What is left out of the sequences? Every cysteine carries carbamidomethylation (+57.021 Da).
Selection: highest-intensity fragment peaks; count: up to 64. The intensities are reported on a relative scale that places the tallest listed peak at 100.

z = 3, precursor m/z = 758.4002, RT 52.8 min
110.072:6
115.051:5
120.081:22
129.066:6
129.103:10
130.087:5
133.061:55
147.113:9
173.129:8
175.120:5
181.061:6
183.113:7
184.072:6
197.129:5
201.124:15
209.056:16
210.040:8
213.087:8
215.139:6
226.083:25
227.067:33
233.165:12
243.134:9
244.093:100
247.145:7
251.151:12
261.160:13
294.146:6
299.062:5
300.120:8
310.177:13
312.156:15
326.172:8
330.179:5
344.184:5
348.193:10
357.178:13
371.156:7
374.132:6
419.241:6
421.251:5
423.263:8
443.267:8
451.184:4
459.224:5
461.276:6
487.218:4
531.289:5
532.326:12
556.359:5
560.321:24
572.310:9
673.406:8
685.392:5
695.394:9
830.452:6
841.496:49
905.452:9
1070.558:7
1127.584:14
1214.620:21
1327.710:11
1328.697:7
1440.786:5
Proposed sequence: DQLETVFLLSGNDPAIHLYK - 99%
PTMs: none
Elemental formula: C104H161N25O32
Error: +2.1 ppm
Intensity explained: 71%
Neutral mass: 2272.179 Da
Residues whose order the peaks leave open: D1-Q2, E4-F7, N12-D13, P14-A15
Ion assignments: imm H at 110.072 | imm F at 120.081 | y1-H2O at 129.103 | y1-NH3 at 130.087 | y1 at 147.113 | int(TV-CO) at 173.129 | int(TV-H2O) at 183.113 | int(TV) at 201.124 | int(DP) at 213.087 | int(LE-CO) at 215.139 | b2-H2O at 226.083 | b2-NH3 at 227.067 | int(FL-CO) at 233.165 | int(LE) at 243.134 | b2 at 244.093 | int(VF) at 247.145 | int(IH) at 251.151 | int(FL) at 261.160 | y2 at 310.177 | int(LET-H2O) at 326.172 | int(LET) at 344.184 | int(TVF) at 348.193 | b3 at 357.178 | int(SGND) at 374.132 | int(PAIH) at 419.241 | y7++ at 421.251 | y3 at 423.263 | int(TVFL) at 461.276 | int(PAIHL) at 532.326 | y4 at 560.321 | y5 at 673.406 | int(PAIHLY) at 695.394 | y7 at 841.496 | y9 at 1070.558 | y10 at 1127.584 | y11 at 1214.620 | y12 at 1327.710 | y13 at 1440.786

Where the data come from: Sample organism: Homo sapiens. Fragmentation method: HCD.